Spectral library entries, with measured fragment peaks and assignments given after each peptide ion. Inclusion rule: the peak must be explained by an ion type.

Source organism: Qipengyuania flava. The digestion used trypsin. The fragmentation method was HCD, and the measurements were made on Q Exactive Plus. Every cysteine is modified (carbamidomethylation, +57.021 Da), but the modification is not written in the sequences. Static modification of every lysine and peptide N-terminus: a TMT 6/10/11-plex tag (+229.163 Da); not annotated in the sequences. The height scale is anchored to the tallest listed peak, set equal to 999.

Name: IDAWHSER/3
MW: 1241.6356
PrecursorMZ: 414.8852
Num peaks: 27
110.071 999 H immonium
112.087 51 R-NH3 immonium
158.092 53 y1-NH3
159.091 807 W immonium
175.119 330 y1
189.086 32 int. SE-CO
217.081 64 int. SE
225.097 63 int. HS
230.170 174 cleaved tag
255.624 72 y4-H2O^2
264.629 275 y4^2
304.161 45 y2
315.256 61 a1
343.253 129 b1
349.157 49 y5-NH3^2
374.167 35 y3-NH3
391.192 647 y3
408.881 30 precursor-H2O^3
458.280 873 b2
501.323 147 a3
510.245 62 y4-H2O
511.227 46 y4-NH3
528.252 463 y4
529.319 530 b3
687.401 112 a4
715.401 143 b4
900.390 42 y7
How sure: 0.99